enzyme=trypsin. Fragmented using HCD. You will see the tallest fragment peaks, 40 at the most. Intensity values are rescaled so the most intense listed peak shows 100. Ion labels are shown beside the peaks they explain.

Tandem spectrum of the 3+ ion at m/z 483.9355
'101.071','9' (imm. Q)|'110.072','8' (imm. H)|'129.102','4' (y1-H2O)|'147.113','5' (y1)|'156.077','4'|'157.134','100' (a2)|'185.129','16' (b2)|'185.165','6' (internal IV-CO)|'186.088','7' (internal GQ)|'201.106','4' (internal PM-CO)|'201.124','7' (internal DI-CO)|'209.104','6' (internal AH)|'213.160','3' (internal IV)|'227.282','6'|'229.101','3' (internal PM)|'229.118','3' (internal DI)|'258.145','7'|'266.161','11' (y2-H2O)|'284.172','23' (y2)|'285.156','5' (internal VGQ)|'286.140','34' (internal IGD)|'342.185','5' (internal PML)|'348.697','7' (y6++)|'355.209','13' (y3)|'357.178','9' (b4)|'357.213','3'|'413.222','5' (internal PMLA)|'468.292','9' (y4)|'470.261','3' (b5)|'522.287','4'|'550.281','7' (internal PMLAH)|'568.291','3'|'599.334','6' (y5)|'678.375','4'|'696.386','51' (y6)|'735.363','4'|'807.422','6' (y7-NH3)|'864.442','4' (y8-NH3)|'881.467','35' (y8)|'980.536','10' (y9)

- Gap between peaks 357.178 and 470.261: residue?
  Difference 113.083, in line with leucine or isoleucine (L/I) (residue mass 113.084).

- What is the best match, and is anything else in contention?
  AIGDIVGQPMLAHK (confidence 0.99)

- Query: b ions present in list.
  b2, b4 and b5.